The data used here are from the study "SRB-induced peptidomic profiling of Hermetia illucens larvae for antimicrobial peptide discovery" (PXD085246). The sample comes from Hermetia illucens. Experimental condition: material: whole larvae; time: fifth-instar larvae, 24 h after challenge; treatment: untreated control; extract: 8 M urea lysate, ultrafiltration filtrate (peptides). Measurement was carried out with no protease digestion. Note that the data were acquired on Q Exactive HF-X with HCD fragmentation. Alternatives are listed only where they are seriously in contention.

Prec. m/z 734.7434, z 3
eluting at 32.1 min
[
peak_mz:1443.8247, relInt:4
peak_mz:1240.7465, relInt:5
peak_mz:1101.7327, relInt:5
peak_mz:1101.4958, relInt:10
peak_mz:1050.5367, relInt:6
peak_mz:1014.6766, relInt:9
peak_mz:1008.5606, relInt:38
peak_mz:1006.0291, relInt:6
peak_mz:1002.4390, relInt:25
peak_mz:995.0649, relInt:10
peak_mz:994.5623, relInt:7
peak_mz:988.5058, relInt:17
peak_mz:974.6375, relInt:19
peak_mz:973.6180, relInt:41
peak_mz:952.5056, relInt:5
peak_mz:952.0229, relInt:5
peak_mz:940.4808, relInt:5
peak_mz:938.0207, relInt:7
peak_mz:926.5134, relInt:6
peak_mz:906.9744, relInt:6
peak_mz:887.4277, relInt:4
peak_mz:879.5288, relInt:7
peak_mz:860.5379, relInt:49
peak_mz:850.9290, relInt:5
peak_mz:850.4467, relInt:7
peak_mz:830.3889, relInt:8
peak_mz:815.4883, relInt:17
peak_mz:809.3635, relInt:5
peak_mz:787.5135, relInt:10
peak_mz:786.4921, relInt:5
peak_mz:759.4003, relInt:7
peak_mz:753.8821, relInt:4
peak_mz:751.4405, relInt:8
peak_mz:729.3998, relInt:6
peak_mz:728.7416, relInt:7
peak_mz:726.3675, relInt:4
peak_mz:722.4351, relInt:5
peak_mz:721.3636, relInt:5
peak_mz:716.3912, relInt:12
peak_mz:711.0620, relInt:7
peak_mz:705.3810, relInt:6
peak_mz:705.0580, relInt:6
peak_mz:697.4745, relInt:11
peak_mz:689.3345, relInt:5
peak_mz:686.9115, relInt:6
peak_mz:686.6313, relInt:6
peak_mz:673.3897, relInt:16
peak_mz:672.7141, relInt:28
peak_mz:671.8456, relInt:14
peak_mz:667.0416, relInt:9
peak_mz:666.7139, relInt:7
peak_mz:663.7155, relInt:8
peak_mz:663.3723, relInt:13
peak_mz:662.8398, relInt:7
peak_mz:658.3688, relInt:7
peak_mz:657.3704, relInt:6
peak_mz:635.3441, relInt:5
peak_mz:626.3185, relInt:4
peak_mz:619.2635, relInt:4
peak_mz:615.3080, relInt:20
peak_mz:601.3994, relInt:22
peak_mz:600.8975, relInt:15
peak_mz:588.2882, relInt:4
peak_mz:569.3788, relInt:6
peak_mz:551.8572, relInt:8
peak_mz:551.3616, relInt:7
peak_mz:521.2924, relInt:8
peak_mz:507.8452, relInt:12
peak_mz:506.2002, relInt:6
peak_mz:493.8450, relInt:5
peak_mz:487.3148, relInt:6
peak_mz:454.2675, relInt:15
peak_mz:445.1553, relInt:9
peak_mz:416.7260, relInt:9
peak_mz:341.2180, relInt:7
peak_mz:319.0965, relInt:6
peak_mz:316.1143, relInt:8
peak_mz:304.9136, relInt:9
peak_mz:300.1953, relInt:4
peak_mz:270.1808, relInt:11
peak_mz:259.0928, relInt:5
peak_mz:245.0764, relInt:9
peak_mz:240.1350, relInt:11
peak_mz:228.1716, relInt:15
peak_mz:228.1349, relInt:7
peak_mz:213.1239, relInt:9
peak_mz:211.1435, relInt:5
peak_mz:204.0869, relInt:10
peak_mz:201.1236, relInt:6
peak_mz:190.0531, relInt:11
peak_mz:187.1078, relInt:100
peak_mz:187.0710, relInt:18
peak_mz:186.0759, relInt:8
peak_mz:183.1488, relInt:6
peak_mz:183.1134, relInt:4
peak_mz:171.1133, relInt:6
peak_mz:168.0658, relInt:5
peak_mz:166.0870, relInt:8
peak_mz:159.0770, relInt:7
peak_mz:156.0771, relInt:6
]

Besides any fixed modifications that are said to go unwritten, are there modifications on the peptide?
No modification to report.

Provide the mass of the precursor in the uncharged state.
Result 2201.208 Da; calc: (m/z − 1.00728) × 3.

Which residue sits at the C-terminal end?
A (alanine).

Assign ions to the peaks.
y2 +PA 187.1078
y3 +I 300.1953
y5 +RL 569.3788
y6 +K 697.4745
y7 +Y 860.5379
y8 +I 973.6180
y8++ 487.3148
y9 +K 1101.7327
y9++ 551.3616
y10++ +V 600.8975
y12++ +GD 686.9115
y13++ +E 751.4405
y14++ +K 815.4883
y15++ +K 879.5288
y18+++ +DEE 711.0620
b2 +AD 187.0710
b3 +E 316.1143
b4 +E 445.1553
b7 +KKE 830.3889
b9 +GD 1002.4390
b10 +V 1101.4958
b11++ +K 615.3080
b12++ +I 671.8456
b16++ 952.0229
b17++ +I 1008.5606
b12-H2O++ 662.8398
a2 159.0770
precursor-H2O+++ 728.7416
internal-IP-CO 183.1488
internal-IP 211.1435
internal-VK 228.1716
internal-DE 245.0764
internal-EE 259.0928
y10++ isotope 601.3994

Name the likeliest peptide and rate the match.
ADEEKKEGDVKIYKRLIPA
Confidence: secure, 99%